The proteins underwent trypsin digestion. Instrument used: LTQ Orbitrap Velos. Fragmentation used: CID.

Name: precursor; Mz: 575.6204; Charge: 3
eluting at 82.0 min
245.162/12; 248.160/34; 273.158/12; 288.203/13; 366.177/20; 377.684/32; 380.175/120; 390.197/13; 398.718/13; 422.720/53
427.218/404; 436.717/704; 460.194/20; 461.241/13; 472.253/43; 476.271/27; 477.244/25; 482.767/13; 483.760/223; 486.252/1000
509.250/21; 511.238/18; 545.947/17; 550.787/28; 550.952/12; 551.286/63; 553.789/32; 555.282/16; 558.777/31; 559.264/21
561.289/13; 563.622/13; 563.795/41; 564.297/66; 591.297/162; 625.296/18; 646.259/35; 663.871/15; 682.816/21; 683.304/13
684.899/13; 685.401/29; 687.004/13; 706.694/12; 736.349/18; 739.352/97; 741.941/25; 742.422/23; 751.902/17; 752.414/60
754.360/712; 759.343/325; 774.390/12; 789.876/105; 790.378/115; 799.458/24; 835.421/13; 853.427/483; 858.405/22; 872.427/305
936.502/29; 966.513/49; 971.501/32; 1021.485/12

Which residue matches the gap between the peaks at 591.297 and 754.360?
For a gap of 163.063, the match is tyrosine (Y), with residue mass 163.063.

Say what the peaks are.
248.160: y2
476.271: y4
591.297: y5
754.360: y6
377.684: y6++
853.427: y7
427.218: y7++
966.513: y8
483.760: y8++
460.194: b4
646.259: b6
759.343: b7
380.175: b7++
872.427: b8
436.717: b8++
971.501: b9
486.252: b9++
625.296: b11++
682.816: b12++
739.352: b13++
789.876: b14++
736.349: y6-H2O
835.421: y7-H2O
477.244: b9-H2O++
558.777: b10-H2O++
559.264: b10-NH3++
790.378: b14++ M+1

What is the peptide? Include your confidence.
DRGMDALIVYDDLTK [secure]

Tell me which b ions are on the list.
b4, b6, b7, b8, b9, b11, b12, b13 and b14.

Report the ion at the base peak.
Peak m/z 486.252 -> b9++: the first 9 residues (DRGMDALIV), charge 2+.

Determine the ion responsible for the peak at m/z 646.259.
The peak at m/z 646.259 belongs to b6, i.e. the first 6 residues (DRGMDA), charge 1+.